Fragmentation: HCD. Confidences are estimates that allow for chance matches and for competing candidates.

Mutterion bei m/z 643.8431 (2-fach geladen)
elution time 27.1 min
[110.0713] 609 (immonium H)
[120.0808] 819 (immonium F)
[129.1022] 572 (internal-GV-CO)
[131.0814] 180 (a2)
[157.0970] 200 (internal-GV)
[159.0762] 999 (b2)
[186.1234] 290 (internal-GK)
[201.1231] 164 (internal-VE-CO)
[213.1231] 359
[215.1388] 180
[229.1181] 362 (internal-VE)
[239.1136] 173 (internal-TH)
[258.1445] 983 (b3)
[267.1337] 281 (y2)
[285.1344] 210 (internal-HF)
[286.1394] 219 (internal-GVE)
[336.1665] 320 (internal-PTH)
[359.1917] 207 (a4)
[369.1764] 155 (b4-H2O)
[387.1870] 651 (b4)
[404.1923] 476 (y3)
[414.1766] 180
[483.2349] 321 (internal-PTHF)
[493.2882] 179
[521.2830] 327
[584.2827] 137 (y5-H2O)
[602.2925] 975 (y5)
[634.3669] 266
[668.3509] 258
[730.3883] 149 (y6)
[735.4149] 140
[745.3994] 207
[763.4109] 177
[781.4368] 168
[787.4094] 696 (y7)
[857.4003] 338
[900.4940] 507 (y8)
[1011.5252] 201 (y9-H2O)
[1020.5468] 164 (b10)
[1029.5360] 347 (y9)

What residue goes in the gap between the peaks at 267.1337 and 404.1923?
With a residue mass of 137.0589, histidine (H) matches the gap of 137.0586.

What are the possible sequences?
1. TGVELGKPTHFT | almost certain

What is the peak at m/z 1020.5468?
The ion observed at m/z 1020.5468 is b10. It represents the first 10 residues (TGVELGKPTH), charge 1+.

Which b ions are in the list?
b2, b3, b4 and b10.

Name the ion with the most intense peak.
Peak m/z 159.0762 -> b2: the first 2 residues (TG), charge 1+.